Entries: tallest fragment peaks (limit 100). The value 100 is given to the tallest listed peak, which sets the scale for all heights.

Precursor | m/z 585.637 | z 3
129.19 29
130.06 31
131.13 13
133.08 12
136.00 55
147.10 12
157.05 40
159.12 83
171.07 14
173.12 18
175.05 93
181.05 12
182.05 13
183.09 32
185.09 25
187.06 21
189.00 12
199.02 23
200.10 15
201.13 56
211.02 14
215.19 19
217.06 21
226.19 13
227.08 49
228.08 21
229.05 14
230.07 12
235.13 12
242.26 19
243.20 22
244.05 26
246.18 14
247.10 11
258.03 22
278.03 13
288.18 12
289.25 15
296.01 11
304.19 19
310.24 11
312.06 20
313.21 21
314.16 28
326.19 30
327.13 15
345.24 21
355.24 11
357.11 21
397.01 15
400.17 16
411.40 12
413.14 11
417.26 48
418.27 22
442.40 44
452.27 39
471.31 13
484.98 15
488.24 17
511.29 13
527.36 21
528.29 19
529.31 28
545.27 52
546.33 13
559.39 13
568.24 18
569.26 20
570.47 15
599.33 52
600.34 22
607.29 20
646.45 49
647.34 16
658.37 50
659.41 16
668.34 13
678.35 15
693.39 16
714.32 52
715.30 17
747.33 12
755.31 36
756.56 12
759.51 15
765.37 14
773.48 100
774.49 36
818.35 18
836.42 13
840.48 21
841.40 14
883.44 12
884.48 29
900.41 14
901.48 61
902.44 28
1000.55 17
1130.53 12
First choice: LAQESPEVQDLQLER (0.99)
Chemical formula: C74H123N21O28
Share of listed intensity explained: 29%
Bond coverage: 11 of 14
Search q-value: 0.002
Measured neutral mass: 1753.889 Da
Annotation:
ion	m/z
y1	175.05
y2	304.19
y3	417.26
y4	545.27
y5	658.37
y6	773.48
y7	901.48
y8	1000.55
b2	185.09
b3	313.21
b5	529.31
b7	755.31
b5-H2O	511.29
b8-H2O	836.42
a2 or y1-H2O	157.05
y4 isotope	546.33
y5 isotope	659.41
y6 isotope	774.49
y7 isotope	902.44

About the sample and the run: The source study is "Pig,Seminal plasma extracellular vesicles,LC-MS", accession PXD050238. Taxonomy: Sus scrofa domesticus. Sample details: strain: Yorkshire; material: seminal plasma extracellular vesicles; extract: ultracentrifugation-isolated vesicles, urea lysis, FASP trypsin digest. The peptides come from proteins digested with trypsin. The fragmentation method was HCD, and the measurements were made on Orbitrap Fusion. Low-resolution MS/MS; allow 0.5 m/z on fragment masses.